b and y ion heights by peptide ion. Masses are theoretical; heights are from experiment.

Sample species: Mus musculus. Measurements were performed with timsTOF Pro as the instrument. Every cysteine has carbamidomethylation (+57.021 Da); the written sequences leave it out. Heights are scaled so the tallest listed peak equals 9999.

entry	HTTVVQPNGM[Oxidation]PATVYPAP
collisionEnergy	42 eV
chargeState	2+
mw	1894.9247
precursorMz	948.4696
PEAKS
(439.230, 2546) [b4]
(447.224, 9999) [y4]
(538.298, 2358) [b5]
(546.292, 2546) [y5]
(647.340, 6508) [y6]
(666.357, 8207) [b6]
(815.430, 4057) [y8]
(877.453, 6699) [b8]
(1081.510, 2170) [b10]

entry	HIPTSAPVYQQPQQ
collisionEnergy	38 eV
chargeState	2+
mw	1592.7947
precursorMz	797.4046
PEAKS
(372.188, 9999) [y3]
(449.251, 1854) [b4]
(500.246, 6293) [y4]
(536.283, 1520) [b5]
(607.320, 2462) [b6]
(628.305, 2949) [y5]
(704.373, 1064) [b7]
(791.368, 2189) [y6]
(803.441, 1520) [b8]
(966.504, 2705) [b9]
(987.489, 4043) [y8]
(1058.526, 669) [y9]
(1094.563, 2734) [b10]

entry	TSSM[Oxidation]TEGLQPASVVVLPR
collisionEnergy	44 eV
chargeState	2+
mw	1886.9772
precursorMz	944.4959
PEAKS
(385.256, 9857) [y3]
(423.154, 5859) [b4]
(484.324, 8427) [y4]
(583.393, 8715) [y5]
(769.493, 7001) [y7]
(823.350, 2856) [b8]
(937.583, 7001) [y9]
(1065.641, 9999) [y10]

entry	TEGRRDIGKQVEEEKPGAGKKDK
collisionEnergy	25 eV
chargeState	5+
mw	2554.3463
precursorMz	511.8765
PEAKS
(358.178, 7099) [b6²⁺]
(390.235, 6298) [y3]
(400.735, 7099) [y8²⁺]
(443.230, 8598) [b8²⁺]
(507.278, 7900) [b9²⁺]
(518.330, 7299) [y4]
(529.304, 5297) [y10²⁺]
(571.307, 9701) [b10²⁺]
(575.351, 5297) [y5]
(593.825, 9999) [y11²⁺]
(646.388, 6298) [y6]
(658.346, 5800) [y12²⁺]
(685.363, 7699) [b12²⁺]
(703.410, 3200) [y7]
(707.880, 7997) [y13²⁺]
(715.348, 4899) [b6]
(749.884, 8300) [b13²⁺]
(800.462, 8798) [y8]
(814.405, 7699) [b14²⁺]
(878.453, 5200) [b15²⁺]
(885.454, 5497) [b8]
(1013.549, 4899) [b9]
(1056.574, 6401) [y19²⁺]

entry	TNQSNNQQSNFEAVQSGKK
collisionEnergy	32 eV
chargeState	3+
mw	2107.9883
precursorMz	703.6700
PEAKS
(344.156, 3667) [b3]
(419.261, 3833) [y4]
(497.272, 5278) [y9²⁺]
(545.231, 2556) [b5]
(547.320, 3554) [y5]
(597.809, 3889) [y11²⁺]
(646.388, 2500) [y6]
(661.839, 3110) [y12²⁺]
(717.425, 4943) [y7]
(725.868, 4111) [y13²⁺]
(782.889, 1722) [y14²⁺]
(839.911, 1944) [y15²⁺]
(846.468, 2778) [y8]
(883.427, 9999) [y16²⁺]
(915.391, 3889) [b8]
(947.456, 5224) [y17²⁺]
(993.536, 1055) [y9]
(1004.478, 3388) [y18²⁺]

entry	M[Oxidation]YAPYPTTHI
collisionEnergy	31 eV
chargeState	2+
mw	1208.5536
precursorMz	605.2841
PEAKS
(311.106, 3703) [b2]
(382.143, 8520) [b3]
(568.309, 4443) [y5]
(731.372, 9999) [y6]
(828.425, 1111) [y7]
(899.462, 9135) [y8]

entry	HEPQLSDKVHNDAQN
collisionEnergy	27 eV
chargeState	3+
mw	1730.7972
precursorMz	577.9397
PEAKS
(332.156, 3554) [y3]
(447.183, 2148) [y4]
(492.220, 9999) [b4]
(564.257, 7260) [y10²⁺]
(586.296, 4519) [b10²⁺]
(605.304, 4519) [b5]
(643.318, 5039) [b11²⁺]
(698.285, 2815) [y6]
(700.831, 1852) [b12²⁺]
(733.355, 2666) [y13²⁺]
(736.350, 3703) [b13²⁺]
(800.379, 9628) [b14²⁺]
(807.363, 4741) [b7]
(1040.476, 4963) [y9]

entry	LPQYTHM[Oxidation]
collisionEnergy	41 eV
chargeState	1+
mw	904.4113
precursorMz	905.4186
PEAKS
(303.112, 5165) [y2]
(339.203, 7250) [b3]
(404.160, 5165) [y3]
(502.266, 7582) [b4]
(567.223, 9999) [y4]
(603.314, 5385) [b5]
(695.282, 4724) [y5]
(740.373, 5712) [b6]
(792.334, 1758) [y6]

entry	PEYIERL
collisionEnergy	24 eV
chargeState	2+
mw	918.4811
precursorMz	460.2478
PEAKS
(390.166, 1127) [b3]
(417.246, 2585) [y3]
(503.250, 655) [b4]
(530.330, 2610) [y4]
(632.293, 253) [b5]
(693.393, 9999) [y5]
(822.436, 5966) [y6]